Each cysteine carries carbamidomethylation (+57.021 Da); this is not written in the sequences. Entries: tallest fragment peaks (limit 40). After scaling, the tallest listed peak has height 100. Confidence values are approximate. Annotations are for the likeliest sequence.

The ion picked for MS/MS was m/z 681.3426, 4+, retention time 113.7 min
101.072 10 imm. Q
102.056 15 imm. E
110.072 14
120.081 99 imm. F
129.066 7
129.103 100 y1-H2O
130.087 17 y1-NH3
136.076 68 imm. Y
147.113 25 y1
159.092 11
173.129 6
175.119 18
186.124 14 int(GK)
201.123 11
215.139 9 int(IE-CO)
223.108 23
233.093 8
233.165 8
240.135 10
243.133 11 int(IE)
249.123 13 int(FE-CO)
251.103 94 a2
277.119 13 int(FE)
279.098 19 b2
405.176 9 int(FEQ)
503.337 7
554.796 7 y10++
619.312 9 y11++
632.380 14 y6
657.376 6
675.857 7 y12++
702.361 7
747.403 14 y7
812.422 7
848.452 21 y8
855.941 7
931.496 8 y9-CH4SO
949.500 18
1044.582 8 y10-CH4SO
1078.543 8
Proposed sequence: DYFEQYGKIEVIEIM[Oxidation]TDRGSGKK
Match probability: 90%
Other contenders: none found
Calculated mass: 2721.3320 Da | Mass error: +3.4 ppm | Share of listed intensity explained: 77% | Bond coverage: 8 of 22 | Order not fixed by the main ion series: D1-Y2, F3-V11, I14-M15, R18-K22

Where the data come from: The specimen is from Homo sapiens. The sample was digested using trypsin. Precursor fragmentation: HCD.